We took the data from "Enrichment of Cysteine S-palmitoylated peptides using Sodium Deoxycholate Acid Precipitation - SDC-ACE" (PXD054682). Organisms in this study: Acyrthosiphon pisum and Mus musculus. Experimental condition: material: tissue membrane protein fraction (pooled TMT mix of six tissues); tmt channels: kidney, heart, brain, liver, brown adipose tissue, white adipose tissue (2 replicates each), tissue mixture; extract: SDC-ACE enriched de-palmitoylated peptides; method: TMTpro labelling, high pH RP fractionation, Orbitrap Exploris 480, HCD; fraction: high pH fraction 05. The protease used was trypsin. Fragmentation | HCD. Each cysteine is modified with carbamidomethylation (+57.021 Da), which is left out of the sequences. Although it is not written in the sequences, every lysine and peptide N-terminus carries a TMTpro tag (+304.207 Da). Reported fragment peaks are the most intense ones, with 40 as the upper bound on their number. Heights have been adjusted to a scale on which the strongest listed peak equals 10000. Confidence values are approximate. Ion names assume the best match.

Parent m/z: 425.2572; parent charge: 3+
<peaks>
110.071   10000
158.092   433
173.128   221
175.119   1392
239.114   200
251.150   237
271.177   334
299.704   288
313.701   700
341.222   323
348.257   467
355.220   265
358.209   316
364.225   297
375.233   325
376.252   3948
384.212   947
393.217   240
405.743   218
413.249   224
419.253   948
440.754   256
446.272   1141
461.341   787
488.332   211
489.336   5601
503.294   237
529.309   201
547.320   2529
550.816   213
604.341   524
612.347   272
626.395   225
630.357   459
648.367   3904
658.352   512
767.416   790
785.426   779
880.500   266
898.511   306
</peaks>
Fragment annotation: 175.119 is y_1, 375.233 is y_3, 446.272 is y_4, 547.320 is y_5, 648.367 is y_6, 785.426 is y_7, 393.217 is y_7(2+), 898.511 is y_8, 376.252 is b_1, 489.336 is b_2, 626.395 is b_3, 313.701 is b_3(2+), 364.225 is b_4(2+), 158.092 is y_1-NH3, 271.177 is y_2-NH3, 358.209 is y_3-NH3, 529.309 is y_5-H2O, 630.357 is y_6-H2O, 767.416 is y_7-H2O, 384.212 is y_7-H2O(2+), 880.500 is y_8-H2O, 440.754 is y_8-H2O(2+), 355.220 is b_4-H2O(2+), 405.743 is b_5-H2O(2+), 348.257 is a_1, 461.341 is a_2, 419.253 is parent-H2O(3+), 239.114 is internal-HT, 251.150 is internal-LH, 110.071 is immonium H
Peptide call: ALHTTASLR (prob. 0.99)
Molecular formula: C49[13C]7H97N15[15N]2O16
Calculated monoisotopic mass: 1272.7475 Da
Precursor error: +1.8 ppm
Matched intensity: 93%
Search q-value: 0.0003
Protein match: OX-2 membrane glycoprotein (Cd200, O54901)
Position in protein: 42-50
Neutral mass: 1272.750 Da
Residues the ladder does not order: S7-L8